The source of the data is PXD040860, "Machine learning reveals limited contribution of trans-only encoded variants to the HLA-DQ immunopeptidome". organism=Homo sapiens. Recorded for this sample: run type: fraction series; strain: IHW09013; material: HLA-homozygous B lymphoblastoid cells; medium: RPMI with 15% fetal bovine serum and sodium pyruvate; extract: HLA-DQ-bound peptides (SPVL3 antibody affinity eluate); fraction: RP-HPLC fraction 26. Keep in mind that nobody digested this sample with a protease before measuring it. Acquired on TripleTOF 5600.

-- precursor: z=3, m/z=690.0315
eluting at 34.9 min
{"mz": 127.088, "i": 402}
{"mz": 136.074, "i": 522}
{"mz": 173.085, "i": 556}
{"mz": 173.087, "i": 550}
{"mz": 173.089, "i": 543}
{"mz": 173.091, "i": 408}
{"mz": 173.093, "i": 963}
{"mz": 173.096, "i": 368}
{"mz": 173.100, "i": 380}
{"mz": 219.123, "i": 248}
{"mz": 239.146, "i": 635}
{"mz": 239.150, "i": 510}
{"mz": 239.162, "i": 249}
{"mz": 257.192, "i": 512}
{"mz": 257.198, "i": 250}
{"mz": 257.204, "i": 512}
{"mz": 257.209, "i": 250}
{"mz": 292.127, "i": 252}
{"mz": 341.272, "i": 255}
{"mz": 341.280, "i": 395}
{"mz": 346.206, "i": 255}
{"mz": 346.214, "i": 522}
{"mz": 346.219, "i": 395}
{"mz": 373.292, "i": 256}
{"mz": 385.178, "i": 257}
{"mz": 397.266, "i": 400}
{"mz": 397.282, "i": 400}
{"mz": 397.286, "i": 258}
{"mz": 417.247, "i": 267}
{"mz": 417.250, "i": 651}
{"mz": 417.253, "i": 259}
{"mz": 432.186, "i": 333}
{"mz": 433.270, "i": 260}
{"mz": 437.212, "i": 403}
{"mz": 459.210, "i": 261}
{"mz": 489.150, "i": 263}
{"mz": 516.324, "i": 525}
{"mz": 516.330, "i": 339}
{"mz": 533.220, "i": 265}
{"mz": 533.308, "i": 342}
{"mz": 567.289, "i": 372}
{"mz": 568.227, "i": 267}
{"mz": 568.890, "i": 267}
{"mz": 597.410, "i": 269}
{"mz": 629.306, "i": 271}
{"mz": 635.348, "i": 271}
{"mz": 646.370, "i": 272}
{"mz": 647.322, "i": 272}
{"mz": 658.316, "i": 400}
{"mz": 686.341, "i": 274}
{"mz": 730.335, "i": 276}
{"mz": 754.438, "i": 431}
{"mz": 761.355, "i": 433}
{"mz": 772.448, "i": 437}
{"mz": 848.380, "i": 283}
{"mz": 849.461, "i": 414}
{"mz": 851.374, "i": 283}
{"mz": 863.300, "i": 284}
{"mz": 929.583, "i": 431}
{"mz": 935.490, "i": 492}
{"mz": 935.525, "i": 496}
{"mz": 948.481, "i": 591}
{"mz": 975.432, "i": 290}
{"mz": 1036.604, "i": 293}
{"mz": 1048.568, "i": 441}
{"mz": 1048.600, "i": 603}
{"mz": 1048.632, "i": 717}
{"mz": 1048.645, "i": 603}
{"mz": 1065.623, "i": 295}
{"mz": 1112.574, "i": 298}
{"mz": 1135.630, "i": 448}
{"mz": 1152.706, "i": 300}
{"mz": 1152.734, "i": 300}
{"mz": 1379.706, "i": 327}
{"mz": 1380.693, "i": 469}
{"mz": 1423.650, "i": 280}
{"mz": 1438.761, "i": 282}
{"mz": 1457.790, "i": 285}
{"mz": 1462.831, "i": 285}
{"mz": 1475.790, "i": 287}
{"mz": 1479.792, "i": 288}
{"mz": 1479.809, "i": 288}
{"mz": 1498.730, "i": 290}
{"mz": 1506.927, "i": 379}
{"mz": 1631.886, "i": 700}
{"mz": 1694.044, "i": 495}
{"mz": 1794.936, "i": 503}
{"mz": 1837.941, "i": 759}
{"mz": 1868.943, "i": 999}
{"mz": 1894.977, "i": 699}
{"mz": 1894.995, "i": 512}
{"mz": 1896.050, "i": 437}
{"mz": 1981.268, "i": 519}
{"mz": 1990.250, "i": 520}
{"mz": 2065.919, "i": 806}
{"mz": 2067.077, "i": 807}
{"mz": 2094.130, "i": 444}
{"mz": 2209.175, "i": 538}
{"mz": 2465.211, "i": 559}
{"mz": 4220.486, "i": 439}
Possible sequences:
* VVFAVKQYISKMIEDSGPG [99%]
Modifications: none
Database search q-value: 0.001
Protein: Vacuolar protein sorting-associated protein 45 (VPS45, Q9NRW7)
Species: Homo sapiens
Order taken from the database: K6-Q7, K11-I13, D15-G17, P18-G19
Peak annotations: [(136.07, "imm Y"), (173.09, "y2+"), (346.21, "b3+"), (417.25, "b4+"), (432.19, "y5+"), (516.32, "b5+"), (567.29, "y11++"), (754.44, "b13++"), (772.45, "b7+"), (935.49, "y17++"), (935.53, "b8+"), (948.48, "b17++"), (1048.63, "b9+"), (1135.63, "b10+"), (1896.05, "b17+")]